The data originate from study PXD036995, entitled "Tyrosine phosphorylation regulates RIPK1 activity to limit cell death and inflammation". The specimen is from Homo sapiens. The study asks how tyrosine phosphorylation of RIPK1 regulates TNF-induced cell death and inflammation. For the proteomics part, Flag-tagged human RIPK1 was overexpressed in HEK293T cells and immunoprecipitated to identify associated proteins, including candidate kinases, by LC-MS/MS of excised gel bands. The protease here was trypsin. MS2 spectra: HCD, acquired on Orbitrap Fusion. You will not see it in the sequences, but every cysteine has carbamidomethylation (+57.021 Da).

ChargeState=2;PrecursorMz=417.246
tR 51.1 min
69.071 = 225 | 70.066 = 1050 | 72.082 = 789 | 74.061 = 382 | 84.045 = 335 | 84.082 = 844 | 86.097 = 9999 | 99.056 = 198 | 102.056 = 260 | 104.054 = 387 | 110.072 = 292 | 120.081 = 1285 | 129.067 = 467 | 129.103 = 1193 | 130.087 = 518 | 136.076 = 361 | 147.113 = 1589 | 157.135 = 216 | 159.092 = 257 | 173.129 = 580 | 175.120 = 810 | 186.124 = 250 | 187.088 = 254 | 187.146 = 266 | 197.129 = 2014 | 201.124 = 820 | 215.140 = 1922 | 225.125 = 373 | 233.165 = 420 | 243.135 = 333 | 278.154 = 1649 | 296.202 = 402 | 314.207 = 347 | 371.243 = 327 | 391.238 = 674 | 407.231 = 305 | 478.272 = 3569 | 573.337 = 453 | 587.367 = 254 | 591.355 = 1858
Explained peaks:
mz,ion
147.11,y1
278.15,y2
391.24,y3
478.27,y4
591.36,y5
243.14,b2
129.10,y1-H2O
130.09,y1-NH3
225.13,b2-H2O
102.06,a1
215.14,a2
173.13,int. IS-CO
201.12,int. IS
314.21,int. IIS
84.05,imm(E-H2O)
84.08,imm(K-NH3)
86.10,imm(L/I)
104.05,imm(M)
Proposed peptide: EIISLMK [0.98]
Modifications: none
Backbone bonds with an ion: 5 of 6
From protein: Receptor-interacting serine/threonine-protein kinase 1 (RIPK1, Q13546)
Taxon: Homo sapiens
Observed mass: 832.477 Da
Order not fixed by the main ion series: E1-I2